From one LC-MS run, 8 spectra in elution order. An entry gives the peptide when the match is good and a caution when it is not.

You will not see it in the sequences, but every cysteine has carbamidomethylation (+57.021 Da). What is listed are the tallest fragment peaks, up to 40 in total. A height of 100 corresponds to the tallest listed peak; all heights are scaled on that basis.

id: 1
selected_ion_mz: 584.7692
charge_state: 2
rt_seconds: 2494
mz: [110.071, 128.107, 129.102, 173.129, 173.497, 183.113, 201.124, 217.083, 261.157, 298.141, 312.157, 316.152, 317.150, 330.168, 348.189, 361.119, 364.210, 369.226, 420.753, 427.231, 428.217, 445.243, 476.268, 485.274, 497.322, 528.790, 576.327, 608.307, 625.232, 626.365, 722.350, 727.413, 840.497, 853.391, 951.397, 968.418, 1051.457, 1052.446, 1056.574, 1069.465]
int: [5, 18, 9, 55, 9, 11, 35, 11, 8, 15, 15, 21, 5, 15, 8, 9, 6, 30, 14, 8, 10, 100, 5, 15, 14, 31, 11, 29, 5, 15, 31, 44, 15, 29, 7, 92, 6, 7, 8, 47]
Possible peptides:
  VTDMNYPSNK: 99%
Source protein: NAD-dependent protein deacetylase sirtuin-1 (SIRT1, Q96EB6)
Organism: Homo sapiens
Neutral mass: 1167.524 Da
Fragment assignments: 261.157 -> y2 | 348.189 -> y3 | 445.243 -> y4 | 608.307 -> y5 | 722.350 -> y6 | 853.391 -> y7 | 968.418 -> y8 | 1069.465 -> y9 | 201.124 -> b2 | 316.152 -> b3 | 129.102 -> y1-H2O | 427.231 -> y4-H2O | 428.217 -> y4-NH3 | 951.397 -> y8-NH3 | 1051.457 -> y9-H2O | 1052.446 -> y9-NH3 | 183.113 -> b2-H2O | 298.141 -> b3-H2O | 173.129 -> a2 | 217.083 -> internal TD | 361.119 -> internal DMN

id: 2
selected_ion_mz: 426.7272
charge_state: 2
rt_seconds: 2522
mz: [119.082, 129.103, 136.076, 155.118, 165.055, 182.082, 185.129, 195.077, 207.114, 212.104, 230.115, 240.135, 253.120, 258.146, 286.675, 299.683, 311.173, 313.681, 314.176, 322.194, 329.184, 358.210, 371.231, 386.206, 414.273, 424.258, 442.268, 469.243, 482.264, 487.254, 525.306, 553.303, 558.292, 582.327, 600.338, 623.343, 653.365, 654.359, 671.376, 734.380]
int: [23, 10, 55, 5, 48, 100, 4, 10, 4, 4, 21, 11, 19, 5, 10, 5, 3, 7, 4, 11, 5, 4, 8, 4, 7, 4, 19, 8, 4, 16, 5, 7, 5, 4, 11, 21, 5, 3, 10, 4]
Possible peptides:
  TQKELAY: 98%
Source protein: NAD-dependent protein deacetylase sirtuin-1 (SIRT1, Q96EB6)
Organism: Homo sapiens
Neutral mass: 851.440 Da
Fragment assignments: 182.082 -> y1 | 253.120 -> y2 | 623.343 -> y5 | 230.115 -> b2 | 358.210 -> b3 | 487.254 -> b4 | 600.338 -> b5 | 671.376 -> b6 | 734.380 -> y6-NH3 | 212.104 -> b2-H2O | 469.243 -> b4-H2O | 582.327 -> b5-H2O | 653.365 -> b6-H2O | 185.129 -> internal LA | 240.135 -> internal KE-H2O | 258.146 -> internal KE | 371.231 -> internal KEL | 386.206 -> internal QKE | 442.268 -> internal KELA | 136.076 -> imm. Y

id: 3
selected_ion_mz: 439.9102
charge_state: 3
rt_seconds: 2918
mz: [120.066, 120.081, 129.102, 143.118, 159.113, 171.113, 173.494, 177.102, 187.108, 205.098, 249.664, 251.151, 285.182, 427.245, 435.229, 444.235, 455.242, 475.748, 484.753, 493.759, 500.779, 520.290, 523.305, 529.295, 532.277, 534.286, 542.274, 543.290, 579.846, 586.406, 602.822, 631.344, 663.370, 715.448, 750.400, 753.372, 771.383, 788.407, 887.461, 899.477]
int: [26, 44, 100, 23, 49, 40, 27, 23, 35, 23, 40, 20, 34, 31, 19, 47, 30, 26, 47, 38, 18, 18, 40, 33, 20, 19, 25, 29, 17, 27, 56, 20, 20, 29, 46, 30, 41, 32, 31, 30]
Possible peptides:
  LGFLHSGTAKSVT: 99%
Source protein: Cellular tumor antigen p53 (TP53, P04637)
Organism: Homo sapiens
Neutral mass: 1316.709 Da
Fragment assignments: 120.066 -> y1 | 663.370 -> y7 | 750.400 -> y8 | 887.461 -> y9 | 444.235 -> y9++ | 500.779 -> y10++ | 602.822 -> y12++ | 171.113 -> b2 | 435.229 -> y9-H2O++ | 143.118 -> a2 | 455.242 -> internal GFLH | 120.081 -> imm. F

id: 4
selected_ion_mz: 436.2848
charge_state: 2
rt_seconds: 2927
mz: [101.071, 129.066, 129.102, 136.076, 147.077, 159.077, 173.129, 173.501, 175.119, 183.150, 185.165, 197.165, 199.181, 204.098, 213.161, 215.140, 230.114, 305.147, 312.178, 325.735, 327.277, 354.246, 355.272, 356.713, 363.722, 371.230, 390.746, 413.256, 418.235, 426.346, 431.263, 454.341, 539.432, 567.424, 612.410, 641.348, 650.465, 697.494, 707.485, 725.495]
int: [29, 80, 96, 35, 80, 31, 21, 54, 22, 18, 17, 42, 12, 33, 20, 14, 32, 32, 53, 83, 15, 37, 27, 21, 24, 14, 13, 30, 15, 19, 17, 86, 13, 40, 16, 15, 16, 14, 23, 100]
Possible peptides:
  KIIVLTGAG: 99%
Source protein: NAD-dependent protein deacetylase sirtuin-1 (SIRT1, Q96EB6)
Organism: Homo sapiens
Neutral mass: 870.555 Da
Fragment assignments: 147.077 -> y2 | 204.098 -> y3 | 305.147 -> y4 | 418.235 -> y5 | 355.272 -> b3 | 454.341 -> b4 | 567.424 -> b5 | 725.495 -> b7 | 129.066 -> y2-H2O | 650.465 -> b6-H2O | 325.735 -> b6-H2O++ | 707.485 -> b7-H2O | 354.246 -> b7-H2O++ | 327.277 -> a3 | 426.346 -> a4 | 539.432 -> a5 | 159.077 -> internal TG | 185.165 -> internal IV-CO | 213.161 -> internal IV | 215.140 -> internal LT | 230.114 -> internal TGA | 371.230 -> internal VLTG

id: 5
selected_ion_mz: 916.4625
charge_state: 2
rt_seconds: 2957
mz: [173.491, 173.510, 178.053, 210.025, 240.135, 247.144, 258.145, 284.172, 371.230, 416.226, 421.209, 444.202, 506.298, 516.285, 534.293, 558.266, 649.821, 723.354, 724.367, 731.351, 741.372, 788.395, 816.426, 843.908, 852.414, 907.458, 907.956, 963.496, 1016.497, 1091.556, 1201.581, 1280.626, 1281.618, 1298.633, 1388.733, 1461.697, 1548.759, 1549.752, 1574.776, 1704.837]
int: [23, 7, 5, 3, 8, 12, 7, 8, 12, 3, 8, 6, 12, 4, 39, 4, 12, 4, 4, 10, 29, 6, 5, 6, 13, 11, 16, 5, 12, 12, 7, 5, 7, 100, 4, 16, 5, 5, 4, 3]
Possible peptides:
  KEIYPGQFQPSLCHK: 99%
Source protein: NAD-dependent protein deacetylase sirtuin-1 (SIRT1, Q96EB6)
Organism: Homo sapiens
Neutral mass: 1830.910 Da
Fragment assignments: 284.172 -> y2 | 444.202 -> y3 | 741.372 -> y6 | 1016.497 -> y8 | 1201.581 -> y10 | 1298.633 -> y11 | 649.821 -> y11++ | 1461.697 -> y12 | 731.351 -> y12++ | 1574.776 -> y13 | 852.414 -> y14++ | 258.145 -> b2 | 371.230 -> b3 | 534.293 -> b4 | 816.426 -> b7 | 963.496 -> b8 | 1091.556 -> b9 | 1388.733 -> b12 | 1548.759 -> b13 | 1280.626 -> y11-H2O | 1281.618 -> y11-NH3 | 843.908 -> y14-NH3++ | 240.135 -> b2-H2O | 516.285 -> b4-H2O | 506.298 -> a4 | 907.458 -> parent-H2O++ | 907.956 -> parent-NH3++ | 558.266 -> internal PGQFQ | 1549.752 -> b13 isotope

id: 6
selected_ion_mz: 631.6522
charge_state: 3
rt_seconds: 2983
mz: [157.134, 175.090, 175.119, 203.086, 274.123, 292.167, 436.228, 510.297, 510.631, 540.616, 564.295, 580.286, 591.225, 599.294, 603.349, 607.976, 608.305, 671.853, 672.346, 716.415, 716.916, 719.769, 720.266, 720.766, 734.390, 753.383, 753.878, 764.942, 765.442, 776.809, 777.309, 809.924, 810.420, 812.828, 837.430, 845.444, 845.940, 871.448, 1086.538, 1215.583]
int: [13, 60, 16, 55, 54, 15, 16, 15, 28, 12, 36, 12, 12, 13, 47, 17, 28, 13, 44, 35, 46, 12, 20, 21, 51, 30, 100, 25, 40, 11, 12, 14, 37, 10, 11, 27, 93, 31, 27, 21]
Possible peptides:
  AMAIYKQ[+0.9840]SQHMTEVVR: 95%
Source protein: Cellular tumor antigen p53 (TP53, P04637)
Organism: Homo sapiens
Neutral mass: 1891.935 Da
Fragment assignments: 175.119 -> y1 | 603.349 -> y5 | 734.390 -> y6 | 871.448 -> y7 | 436.228 -> y7++ | 1086.538 -> y9 | 1215.583 -> y10 | 608.305 -> y10++ | 672.346 -> y11++ | 753.878 -> y12++ | 810.420 -> y13++ | 540.616 -> y13+++ | 845.940 -> y14++ | 564.295 -> y14+++ | 607.976 -> y15+++ | 203.086 -> b2 | 274.123 -> b3 | 580.286 -> b10++ | 599.294 -> y10-H2O++ | 837.430 -> y14-NH3++ | 175.090 -> a2 | 292.167 -> internal YK

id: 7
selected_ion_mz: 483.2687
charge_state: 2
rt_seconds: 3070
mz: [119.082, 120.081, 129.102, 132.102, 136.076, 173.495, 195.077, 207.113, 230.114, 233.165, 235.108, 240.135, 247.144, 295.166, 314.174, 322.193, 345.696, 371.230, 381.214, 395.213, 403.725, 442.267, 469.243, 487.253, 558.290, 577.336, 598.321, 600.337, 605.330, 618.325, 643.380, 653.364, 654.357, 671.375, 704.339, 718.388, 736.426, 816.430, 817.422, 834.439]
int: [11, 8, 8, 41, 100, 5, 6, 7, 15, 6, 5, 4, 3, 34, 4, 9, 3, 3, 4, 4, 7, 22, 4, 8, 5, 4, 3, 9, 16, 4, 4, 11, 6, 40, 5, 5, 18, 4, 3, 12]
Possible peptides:
  TQKELAYL: 99%
Source protein: NAD-dependent protein deacetylase sirtuin-1 (SIRT1, Q96EB6)
Organism: Homo sapiens
Neutral mass: 964.523 Da
Fragment assignments: 132.102 -> y1 | 295.166 -> y2 | 736.426 -> y6 | 230.114 -> b2 | 487.253 -> b4 | 600.337 -> b5 | 671.375 -> b6 | 834.439 -> b7 | 469.243 -> b4-H2O | 653.364 -> b6-H2O | 816.430 -> b7-H2O | 643.380 -> a6 | 207.113 -> internal AY-CO | 235.108 -> internal AY | 314.174 -> internal ELA | 371.230 -> internal KEL | 442.267 -> internal KELA | 136.076 -> imm. Y

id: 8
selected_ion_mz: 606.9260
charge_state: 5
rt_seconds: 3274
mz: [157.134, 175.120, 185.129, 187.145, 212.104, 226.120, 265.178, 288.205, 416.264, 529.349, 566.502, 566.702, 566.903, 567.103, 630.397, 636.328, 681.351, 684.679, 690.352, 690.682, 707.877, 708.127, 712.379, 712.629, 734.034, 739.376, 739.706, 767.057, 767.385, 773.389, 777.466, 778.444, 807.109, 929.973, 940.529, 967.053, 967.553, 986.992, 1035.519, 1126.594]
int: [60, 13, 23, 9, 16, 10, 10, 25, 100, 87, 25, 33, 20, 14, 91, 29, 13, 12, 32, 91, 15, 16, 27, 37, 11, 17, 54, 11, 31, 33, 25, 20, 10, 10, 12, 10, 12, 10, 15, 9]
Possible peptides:
  ALPNNTSSSPQPKKKPLDGEYFTLQIR selected as M+1: 70%
  ALPNN[+0.9840]TSSSPQPKKKPLDGEYFTLQIR: 5%
  ALPN[+0.9840]NTSSSPQPKKKPLDGEYFTLQIR: 5%
  another sequence or form: 20%
Source protein: Cellular tumor antigen p53 (TP53, P04637)
Organism: Homo sapiens
Neutral mass: 3029.594 Da (M+1 peak)
Fragment assignments (first sequence): 175.120 -> y1 | 288.205 -> y2 | 416.264 -> y3 | 529.349 -> y4 | 265.178 -> y4++ | 630.397 -> y5 | 777.466 -> y6 | 940.529 -> y7 | 1126.594 -> y9 | 967.053 -> y16++ | 807.109 -> y21+++ | 185.129 -> b2 | 157.134 -> a2 | 212.104 -> internal PN | 226.120 -> internal PQ | 967.553 -> y16++ isotope

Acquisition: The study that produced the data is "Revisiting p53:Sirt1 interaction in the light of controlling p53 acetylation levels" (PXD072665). Organism(s): Homo sapiens. Sample conditions: material: recombinant acetylated p53 with Sirt1; genotype: p53 wild type (tetrameric), acetylated by p300; treatment: Sirt1 deacetylation with NAD+; time: 0 min after Sirt1 addition; extract: ArgC digest. Peptides were fragmented with HCD.